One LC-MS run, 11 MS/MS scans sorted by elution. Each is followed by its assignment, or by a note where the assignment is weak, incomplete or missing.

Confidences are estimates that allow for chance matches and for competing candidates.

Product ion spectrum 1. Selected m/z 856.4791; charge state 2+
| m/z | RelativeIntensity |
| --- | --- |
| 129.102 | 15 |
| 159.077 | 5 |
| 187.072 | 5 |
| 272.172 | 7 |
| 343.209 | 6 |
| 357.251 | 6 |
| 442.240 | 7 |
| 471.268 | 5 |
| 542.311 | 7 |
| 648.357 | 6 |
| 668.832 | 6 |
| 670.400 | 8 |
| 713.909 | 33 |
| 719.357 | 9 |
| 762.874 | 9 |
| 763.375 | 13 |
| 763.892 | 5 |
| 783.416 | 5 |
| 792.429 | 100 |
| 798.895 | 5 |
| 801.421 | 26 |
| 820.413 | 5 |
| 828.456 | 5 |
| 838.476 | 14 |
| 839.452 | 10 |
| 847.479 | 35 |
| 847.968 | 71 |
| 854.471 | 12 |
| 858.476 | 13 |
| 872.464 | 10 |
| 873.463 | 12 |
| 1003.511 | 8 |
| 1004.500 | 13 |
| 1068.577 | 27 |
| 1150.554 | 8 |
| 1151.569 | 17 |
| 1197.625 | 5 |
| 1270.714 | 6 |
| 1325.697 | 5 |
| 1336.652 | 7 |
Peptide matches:
1) VADRLIGEGRVEVNGK - 0.90
PTMs: none
Identified fragments:
847.97: precursor-NH3(2+)
847.48: precursor-H2O(2+)
713.91: y13(2+)
129.10: y1-H2O
858.48: y8
854.47: b8
442.24: b4
648.36: b12(2+)
1270.71: y12
783.42: b15(2+)

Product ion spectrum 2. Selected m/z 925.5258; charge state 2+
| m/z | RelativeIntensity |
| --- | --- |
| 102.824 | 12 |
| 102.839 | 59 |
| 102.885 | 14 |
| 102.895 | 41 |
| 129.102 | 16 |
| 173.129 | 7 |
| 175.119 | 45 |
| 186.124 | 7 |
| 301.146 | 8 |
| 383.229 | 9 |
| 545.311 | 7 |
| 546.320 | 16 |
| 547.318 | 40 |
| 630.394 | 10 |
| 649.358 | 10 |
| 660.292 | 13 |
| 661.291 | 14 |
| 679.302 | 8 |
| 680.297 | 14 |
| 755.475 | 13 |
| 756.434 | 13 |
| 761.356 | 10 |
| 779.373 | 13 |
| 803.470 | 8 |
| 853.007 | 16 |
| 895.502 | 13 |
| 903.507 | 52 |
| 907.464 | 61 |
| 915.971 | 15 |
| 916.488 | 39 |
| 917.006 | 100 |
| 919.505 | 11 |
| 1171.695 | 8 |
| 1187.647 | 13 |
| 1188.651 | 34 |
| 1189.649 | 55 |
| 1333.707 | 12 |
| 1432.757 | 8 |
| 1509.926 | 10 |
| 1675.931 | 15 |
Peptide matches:
1) TVTVVFQRYPAGVKER - 0.60
Identified fragments:
917.01: precursor-NH3(2+)
175.12: y1
1675.93: b15
756.43: y7
1333.71: y11-NH3
919.51: y8
383.23: b4-H2O
1432.76: y12-NH3
173.13: a2

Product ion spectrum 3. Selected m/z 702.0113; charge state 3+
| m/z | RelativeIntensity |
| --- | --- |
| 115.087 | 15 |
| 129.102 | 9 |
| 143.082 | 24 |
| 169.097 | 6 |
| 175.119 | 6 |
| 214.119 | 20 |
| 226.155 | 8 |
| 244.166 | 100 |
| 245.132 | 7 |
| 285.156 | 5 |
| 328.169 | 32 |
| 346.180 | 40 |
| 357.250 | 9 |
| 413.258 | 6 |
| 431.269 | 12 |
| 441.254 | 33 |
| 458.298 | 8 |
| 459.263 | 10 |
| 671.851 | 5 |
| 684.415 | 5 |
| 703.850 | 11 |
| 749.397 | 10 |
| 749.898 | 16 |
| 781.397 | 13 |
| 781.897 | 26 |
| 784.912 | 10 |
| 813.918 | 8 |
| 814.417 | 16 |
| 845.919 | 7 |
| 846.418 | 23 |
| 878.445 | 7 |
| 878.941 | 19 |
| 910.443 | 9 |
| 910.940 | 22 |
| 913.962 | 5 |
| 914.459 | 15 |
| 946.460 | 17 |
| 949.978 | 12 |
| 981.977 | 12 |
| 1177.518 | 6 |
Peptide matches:
1) AAAAEEGVQEM(ox)PERVMTIR - 0.50
2) AAAAEEGVQEMPERVM(ox)TIR - 0.40
Too few site-determining ions to place the modification firmly.
Identified fragments, taking the likeliest candidate:
143.08: b2
214.12: b3
749.90: y13-CH4SO(2+) M+1
115.09: a2
781.40: y13(2+)
749.40: y13-CH4SO(2+)
910.44: y15(2+)
813.92: y14-CH4SO(2+)
845.92: y14(2+)
878.45: y15-CH4SO(2+)
175.12: y1
285.16: b4

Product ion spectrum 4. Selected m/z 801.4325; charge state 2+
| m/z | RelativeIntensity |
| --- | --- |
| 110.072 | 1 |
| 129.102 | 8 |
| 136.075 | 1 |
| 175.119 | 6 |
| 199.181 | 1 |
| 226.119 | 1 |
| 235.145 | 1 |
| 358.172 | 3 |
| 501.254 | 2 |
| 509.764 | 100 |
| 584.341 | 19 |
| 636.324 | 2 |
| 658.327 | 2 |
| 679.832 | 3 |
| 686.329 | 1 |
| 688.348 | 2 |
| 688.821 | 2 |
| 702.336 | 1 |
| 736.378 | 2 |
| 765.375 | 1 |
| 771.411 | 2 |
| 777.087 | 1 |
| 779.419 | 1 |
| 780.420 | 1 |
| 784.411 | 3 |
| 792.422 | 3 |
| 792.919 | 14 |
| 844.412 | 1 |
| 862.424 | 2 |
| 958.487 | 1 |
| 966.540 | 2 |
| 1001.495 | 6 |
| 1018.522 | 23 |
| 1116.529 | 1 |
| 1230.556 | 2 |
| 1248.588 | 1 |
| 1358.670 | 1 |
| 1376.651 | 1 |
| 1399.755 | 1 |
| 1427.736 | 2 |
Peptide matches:
1) ILKNDPREQFWR - 0.90
PTMs: none
Identified fragments:
509.76: y7(2+)
1018.52: y7
584.34: b5
792.92: precursor-NH3(2+)
175.12: y1
1001.50: y7-NH3
358.17: int(KND)
792.42: precursor-H2O(2+)
679.83: y10-NH3(2+)
636.32: y4
1427.74: b11
1230.56: y9-NH3
501.25: y7-NH3(2+)
688.35: y10(2+)
658.33: int(PREQF)
736.38: y11-NH3(2+)
966.54: b8
765.38: y5
1116.53: y8-NH3
199.18: a2
844.41: int(PREQFW)
1399.76: a11
1358.67: y10-NH3

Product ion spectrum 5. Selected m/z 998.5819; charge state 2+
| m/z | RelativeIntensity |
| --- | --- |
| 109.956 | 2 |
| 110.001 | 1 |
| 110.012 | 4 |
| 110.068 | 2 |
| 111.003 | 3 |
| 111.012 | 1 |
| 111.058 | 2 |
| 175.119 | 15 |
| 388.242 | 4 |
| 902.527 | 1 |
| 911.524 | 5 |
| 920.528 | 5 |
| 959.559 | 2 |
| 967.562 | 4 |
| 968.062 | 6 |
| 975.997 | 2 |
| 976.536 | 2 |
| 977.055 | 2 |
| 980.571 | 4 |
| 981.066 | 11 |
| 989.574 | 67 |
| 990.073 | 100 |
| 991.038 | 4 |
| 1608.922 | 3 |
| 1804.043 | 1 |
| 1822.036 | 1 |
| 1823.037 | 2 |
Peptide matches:
1) MKTALPTIGIRPTIDGRR - 0.60
Identified fragments:
990.07: precursor-NH3(2+)
989.57: precursor-H2O(2+)
175.12: y1
911.52: b17(2+)
388.24: y3
1608.92: b15
1823.04: b17 M+1
1822.04: b17

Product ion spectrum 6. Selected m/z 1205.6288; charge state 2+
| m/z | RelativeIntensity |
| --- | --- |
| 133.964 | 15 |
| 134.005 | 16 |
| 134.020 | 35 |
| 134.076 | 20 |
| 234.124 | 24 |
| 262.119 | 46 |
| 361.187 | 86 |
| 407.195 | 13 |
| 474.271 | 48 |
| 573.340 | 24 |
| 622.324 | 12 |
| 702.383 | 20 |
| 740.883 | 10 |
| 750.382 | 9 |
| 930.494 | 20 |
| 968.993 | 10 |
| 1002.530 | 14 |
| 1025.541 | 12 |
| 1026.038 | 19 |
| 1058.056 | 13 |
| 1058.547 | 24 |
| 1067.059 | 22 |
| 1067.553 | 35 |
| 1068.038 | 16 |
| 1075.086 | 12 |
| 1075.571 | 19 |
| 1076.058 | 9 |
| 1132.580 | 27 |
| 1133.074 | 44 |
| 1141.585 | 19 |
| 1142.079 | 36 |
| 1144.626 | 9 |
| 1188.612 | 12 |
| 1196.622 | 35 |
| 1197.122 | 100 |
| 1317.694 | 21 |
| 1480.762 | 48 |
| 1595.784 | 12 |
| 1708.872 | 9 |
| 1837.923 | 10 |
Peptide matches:
1) NFVLVELDYPRGKEQSKEMK - 0.99
PTMs: none
Identified fragments:
1197.12: precursor-NH3(2+)
361.19: b3
474.27: b4
1480.76: y12
262.12: b2
1133.07: b19(2+) M+1
1196.62: precursor-H2O(2+)
1067.55: b18(2+) M+1
1132.58: b19(2+)
234.12: a2
573.34: b5
1058.55: b18-NH3(2+)
1067.06: b18(2+)
1317.69: y11
930.49: b8
702.38: b6
1026.04: y17(2+) M+1
1002.53: b17(2+)
1058.06: b18-H2O(2+)
407.20: y3
1595.78: y13
622.32: y5
1025.54: y17(2+)
1837.92: y15
740.88: y12(2+)
968.99: y16(2+)
750.38: y6
1708.87: y14

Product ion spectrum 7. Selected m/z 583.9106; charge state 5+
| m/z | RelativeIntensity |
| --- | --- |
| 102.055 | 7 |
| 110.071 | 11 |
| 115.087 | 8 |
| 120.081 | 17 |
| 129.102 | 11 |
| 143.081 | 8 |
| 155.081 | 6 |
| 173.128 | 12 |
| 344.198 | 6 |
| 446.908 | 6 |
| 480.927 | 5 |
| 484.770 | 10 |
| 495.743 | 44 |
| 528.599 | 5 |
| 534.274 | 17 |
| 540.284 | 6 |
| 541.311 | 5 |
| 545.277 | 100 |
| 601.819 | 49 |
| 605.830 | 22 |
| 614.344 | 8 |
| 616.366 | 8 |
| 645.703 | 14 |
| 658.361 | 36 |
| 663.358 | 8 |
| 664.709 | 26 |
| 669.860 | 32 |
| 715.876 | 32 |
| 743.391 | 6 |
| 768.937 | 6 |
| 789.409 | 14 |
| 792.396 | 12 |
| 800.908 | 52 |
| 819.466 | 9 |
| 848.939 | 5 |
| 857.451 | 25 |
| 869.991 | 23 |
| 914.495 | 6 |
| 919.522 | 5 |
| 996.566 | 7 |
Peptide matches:
1) SRPVRKEDLEQFDLIVGMDRENLR - 0.90
PTMs: none
Identified fragments:
545.28: y9(2+)
800.91: b13(2+)
601.82: y10(2+)
495.74: y8(2+)
658.36: y11(2+)
669.86: b11(2+)
715.88: y12(2+)
857.45: b14(2+)
605.83: b10(2+)
120.08: imm F
534.27: b13(3+)
789.41: y13(2+)
792.40: b13-NH3(2+)
484.77: b8(2+)
102.06: imm E
344.20: y5(2+)
446.91: b11(3+)
743.39: b12(2+)
541.31: b9(2+)
848.94: b14-NH3(2+)

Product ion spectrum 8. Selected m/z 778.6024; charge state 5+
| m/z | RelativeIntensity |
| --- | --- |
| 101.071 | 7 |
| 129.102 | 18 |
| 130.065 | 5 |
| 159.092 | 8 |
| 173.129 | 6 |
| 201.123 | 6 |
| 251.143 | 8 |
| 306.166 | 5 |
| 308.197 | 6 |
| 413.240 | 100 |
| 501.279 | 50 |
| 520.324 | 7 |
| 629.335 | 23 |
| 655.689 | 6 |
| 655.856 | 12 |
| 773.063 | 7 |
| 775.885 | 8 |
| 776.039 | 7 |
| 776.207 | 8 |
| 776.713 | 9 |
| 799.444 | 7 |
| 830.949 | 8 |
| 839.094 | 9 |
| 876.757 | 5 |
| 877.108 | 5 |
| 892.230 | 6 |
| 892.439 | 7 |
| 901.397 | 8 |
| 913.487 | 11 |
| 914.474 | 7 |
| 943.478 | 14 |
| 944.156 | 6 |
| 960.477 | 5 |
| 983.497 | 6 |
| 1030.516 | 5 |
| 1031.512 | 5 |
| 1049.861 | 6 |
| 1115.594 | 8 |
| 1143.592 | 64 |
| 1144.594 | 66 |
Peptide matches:
1) VTNWTLLRDQTTDAGHQALKAPADWSVNGIQPAGTR - 0.60
Identified fragments:
501.28: y5
629.34: y6
913.49: y9
159.09: imm W
775.89: y15-H2O(2+)
251.14: y5(2+)
101.07: imm Q
799.44: y8
173.13: a2
201.12: b2
1049.86: b29(3+)
306.17: y6-H2O(2+)
960.48: b17-H2O(2+)

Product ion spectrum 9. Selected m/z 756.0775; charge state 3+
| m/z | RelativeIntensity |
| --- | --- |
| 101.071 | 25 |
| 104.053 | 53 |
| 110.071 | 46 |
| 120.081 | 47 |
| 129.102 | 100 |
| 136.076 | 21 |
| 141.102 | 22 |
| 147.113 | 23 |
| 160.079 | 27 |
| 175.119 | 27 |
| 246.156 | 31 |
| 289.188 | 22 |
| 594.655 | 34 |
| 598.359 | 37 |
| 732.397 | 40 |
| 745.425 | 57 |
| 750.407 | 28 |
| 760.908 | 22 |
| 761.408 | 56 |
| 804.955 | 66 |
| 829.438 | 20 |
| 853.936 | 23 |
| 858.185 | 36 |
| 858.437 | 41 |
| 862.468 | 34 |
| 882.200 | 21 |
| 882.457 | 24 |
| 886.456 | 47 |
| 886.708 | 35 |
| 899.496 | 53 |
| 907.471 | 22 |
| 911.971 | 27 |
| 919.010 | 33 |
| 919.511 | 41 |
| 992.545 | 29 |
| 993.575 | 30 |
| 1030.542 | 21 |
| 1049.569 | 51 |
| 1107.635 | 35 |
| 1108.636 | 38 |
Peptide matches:
1) APNFLDPVRGLLTCHIDTKR - 0.90
PTMs: none
Identified fragments:
804.96: y14(2+)
1049.57: y18(2+)
120.08: imm F
110.07: imm H
919.51: y16(2+) M+1
732.40: y19(3+)
862.47: y15(2+)
919.01: y16(2+)
992.55: y17(2+)
750.41: precursor-NH3(3+)
175.12: y1
141.10: a2
Probably co-isolated: KLDAAVFPGMQGGPLMHIIAAK/3 at m/z 755.75, with y1 147.11, y3 289.19, b6 598.36, b7 745.43, b9 899.50, b10 1030.54, y11 1107.64

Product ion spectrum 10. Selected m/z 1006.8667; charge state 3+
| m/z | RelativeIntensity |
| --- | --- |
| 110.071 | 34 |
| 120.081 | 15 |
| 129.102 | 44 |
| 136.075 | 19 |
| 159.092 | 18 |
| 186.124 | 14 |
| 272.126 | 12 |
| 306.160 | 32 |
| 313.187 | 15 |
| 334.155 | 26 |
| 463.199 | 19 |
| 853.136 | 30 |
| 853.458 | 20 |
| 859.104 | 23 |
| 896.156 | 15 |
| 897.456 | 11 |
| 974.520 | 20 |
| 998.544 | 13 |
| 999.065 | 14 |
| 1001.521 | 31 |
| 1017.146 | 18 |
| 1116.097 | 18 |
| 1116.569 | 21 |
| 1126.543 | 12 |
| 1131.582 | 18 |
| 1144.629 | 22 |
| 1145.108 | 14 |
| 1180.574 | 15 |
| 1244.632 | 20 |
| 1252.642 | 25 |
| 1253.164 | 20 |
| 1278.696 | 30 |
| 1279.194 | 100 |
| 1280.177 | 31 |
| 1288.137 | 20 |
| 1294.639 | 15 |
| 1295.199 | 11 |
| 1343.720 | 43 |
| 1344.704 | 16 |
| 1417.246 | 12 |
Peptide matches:
1) WFEPTAGSLEAMRDLKLVAATDAERLK - 0.60
Identified fragments:
129.10: y1-H2O
306.16: a2
1278.70: y24(2+)
334.16: b2
974.52: y9
463.20: b3
159.09: imm W
120.08: imm F

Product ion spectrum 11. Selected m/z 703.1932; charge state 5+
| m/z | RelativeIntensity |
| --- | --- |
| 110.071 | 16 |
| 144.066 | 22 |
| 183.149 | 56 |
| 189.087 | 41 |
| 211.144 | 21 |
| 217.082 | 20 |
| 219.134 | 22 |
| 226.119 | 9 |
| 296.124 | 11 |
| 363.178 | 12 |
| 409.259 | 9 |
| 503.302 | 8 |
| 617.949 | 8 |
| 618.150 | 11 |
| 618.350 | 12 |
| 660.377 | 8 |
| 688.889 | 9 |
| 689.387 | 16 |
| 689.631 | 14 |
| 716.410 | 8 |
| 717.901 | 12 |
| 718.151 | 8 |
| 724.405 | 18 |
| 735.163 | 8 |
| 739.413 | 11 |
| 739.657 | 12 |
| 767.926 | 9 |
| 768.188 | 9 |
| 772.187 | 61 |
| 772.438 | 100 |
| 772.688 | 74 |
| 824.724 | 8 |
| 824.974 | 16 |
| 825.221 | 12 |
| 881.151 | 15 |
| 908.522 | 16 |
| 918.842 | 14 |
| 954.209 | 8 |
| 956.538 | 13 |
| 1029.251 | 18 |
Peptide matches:
1) DTPIPQHPNLWKAHRPTLESIAASIRHLLSI - 0.60
Identified fragments:
189.09: a2
219.13: y2
217.08: b2
1029.25: y27(3+)
110.07: imm H
908.52: y24(3+)
296.12: b3-H2O
954.21: y25(3+)

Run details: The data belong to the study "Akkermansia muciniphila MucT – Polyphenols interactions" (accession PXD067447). The analysed material came from Akkermansia muciniphila ATCC BAA-835. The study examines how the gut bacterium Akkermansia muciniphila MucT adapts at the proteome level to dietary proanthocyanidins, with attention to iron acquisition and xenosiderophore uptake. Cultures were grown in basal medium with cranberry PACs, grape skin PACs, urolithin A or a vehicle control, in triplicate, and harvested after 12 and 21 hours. The sample: strain: MucT (ATCC BAA-835); material: cells; medium: basal medium; treatment: vehicle control; time: 21 h. The digest was prepared with trypsin. The peptide ions were fragmented by HCD; the mass spectrometer was Orbitrap Exploris 480.